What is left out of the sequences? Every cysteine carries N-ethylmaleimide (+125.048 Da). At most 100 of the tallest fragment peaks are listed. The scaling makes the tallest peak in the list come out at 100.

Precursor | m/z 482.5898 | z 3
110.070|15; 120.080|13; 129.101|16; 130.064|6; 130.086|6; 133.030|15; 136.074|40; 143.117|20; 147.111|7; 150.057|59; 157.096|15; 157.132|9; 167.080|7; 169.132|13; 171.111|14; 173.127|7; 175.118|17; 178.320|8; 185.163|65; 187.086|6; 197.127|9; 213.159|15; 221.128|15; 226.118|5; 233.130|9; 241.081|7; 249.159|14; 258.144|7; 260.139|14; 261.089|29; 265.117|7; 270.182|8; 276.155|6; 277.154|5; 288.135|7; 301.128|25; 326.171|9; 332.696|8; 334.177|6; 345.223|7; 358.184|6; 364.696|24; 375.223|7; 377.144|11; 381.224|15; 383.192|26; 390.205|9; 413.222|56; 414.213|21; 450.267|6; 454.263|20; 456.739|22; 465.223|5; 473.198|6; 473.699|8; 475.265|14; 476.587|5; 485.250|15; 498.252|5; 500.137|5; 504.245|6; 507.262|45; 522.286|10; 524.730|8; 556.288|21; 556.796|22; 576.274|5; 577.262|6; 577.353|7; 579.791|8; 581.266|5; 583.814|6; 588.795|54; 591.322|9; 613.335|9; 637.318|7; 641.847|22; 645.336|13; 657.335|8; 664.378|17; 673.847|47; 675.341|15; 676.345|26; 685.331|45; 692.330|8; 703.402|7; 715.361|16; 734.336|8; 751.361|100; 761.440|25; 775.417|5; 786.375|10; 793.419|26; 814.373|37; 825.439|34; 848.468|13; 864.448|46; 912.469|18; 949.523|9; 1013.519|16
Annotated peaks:
* 175.118 = y1
* 345.223 = y3
* 591.322 = y5
* 364.696 = y6++
* 825.439 = y7
* 413.222 = y7++
* 912.469 = y8
* 456.739 = y8++
* 1013.519 = y9
* 507.262 = y9++
* 588.795 = y10++
* 645.336 = y11++
* 673.847 = y12++
* 157.096 = b2
* 270.182 = b3
* 332.696 = y6-CH4SO++
* 761.440 = y7-CH4SO
* 381.224 = y7-CH4SO++
* 848.468 = y8-CH4SO
* 949.523 = y9-CH4SO
* 475.265 = y9-CH4SO++
* 498.252 = y9-H2O++
* 556.796 = y10-CH4SO++
* 579.791 = y10-H2O++
* 613.335 = y11-CH4SO++
* 641.847 = y12-CH4SO++
* 129.101 = a2
* 476.587 = precursor-H2O+++
* 334.177 = GLY internal
* 110.070 = imm H
* 136.074 = imm Y
Top candidate: VGLYTSPHM[+15.9949]VAVR (99%)
PTMs: oxidation on M9
Calculated monoisotopic mass: 1444.7497 Da
Precursor mass error: -1.5 ppm
Backbone bonds with an ion: 10 of 12
Stretches of unproven order: M9-V10, A11-V12

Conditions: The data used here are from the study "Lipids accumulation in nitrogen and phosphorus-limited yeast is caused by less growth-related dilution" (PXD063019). Species in the dataset: Yarrowia lipolytica and Rhodotorula toruloides. Experimental condition: strain: IFO0880; material: cells; method: label-free data-dependent acquisition, Orbitrap Fusion Lumos. The sample was digested using trypsin. MS2 fragmentation method: HCD.